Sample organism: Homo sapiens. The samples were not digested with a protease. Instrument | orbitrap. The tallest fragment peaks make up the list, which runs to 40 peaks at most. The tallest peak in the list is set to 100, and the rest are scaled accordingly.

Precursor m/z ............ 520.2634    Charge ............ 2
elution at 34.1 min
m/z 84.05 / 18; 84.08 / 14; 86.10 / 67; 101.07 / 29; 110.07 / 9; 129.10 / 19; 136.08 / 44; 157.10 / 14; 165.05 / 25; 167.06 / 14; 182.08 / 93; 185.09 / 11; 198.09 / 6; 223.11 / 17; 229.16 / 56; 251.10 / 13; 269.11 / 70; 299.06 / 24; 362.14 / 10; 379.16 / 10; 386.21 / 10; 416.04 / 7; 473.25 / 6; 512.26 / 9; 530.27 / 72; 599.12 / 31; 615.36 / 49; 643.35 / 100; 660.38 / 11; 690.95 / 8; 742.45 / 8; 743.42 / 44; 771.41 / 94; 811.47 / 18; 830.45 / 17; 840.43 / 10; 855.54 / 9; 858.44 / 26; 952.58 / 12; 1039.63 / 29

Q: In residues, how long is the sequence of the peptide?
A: The peptide has 9 residues.

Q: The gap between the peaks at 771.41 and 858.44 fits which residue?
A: The gap equals 87.03 and corresponds to serine (S), which has a residue mass of 87.03.

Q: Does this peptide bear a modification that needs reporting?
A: Nope.

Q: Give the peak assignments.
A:
m/z 182.08: y(1)
m/z 269.11: y(2)
m/z 386.21: b(3)
m/z 473.25: b(4)
m/z 530.27: b(5)
m/z 643.35: b(6)
m/z 771.41: b(7)
m/z 858.44: b(8)
m/z 251.10: y(2)-H2O
m/z 379.16: y(3)-H2O
m/z 512.26: b(5)-H2O
m/z 840.43: b(8)-H2O
m/z 615.36: a(6)
m/z 743.42: a(7)
m/z 830.45: a(8)
m/z 84.05: Q-NH3 immonium
m/z 86.10: L/I immonium
m/z 101.07: Q immonium
m/z 136.08: Y immonium

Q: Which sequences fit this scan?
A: RTQSGLQSY
Confidence: 0.99
Probable co-eluting peptide: SPLKKEQPL/2 at m/z 520.31, with b(2) 185.09, y(2) 229.16, y(6) 742.45, b(7) 811.47, y(7) 855.54, y(8) 952.58